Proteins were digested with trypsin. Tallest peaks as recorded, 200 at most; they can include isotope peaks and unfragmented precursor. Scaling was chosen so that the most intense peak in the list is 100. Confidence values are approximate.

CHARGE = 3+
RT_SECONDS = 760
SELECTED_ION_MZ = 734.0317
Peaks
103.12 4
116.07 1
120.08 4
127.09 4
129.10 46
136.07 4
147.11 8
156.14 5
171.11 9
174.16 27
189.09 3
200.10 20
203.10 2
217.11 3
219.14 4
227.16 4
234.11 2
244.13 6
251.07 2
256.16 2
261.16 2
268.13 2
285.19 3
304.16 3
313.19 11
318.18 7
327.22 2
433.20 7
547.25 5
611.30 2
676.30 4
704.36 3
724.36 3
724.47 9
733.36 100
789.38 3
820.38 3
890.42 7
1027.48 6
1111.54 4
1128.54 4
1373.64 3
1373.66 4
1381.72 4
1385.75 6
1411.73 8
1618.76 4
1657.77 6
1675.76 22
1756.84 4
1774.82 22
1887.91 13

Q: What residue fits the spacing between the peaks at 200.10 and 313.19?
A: The gap is 113.09, which matches leucine or isoleucine (L/I), residue mass 113.08.

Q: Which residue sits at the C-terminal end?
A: Residue: arginine (R).

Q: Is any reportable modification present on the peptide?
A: No modifications to list.

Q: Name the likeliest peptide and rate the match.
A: AQIIVGGSTSGTTHTINEEER
P(correct): 0.99
Lower-ranked matches: -

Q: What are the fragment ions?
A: y16+ 1675.76, y17+ 1774.82, b2+ 200.10, y18+ 1887.91, b3+ 313.19, b15+ 1411.73, y7+ 890.42, y3+ 433.20, y16-H2O+ 1657.77, y8+ 1027.48, y15+ 1618.76, y17-H2O+ 1756.84, y9+ 1128.54, y5+ 676.30, a3+ 285.19, y6+ 789.38, y12+ 1373.64, y3++ 217.11, y2+ 304.16

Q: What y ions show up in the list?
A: y2, y3, y5, y6, y7, y8, y9, y12, y15, y16, y17 and y18.

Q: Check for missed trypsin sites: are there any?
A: Missed sites: 0.

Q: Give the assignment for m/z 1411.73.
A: m/z 1411.73 is identified as b15+, representing the first 15 residues (AQIIVGGSTSGTTHT), charge 1+.

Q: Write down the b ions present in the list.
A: b2, b3 and b15.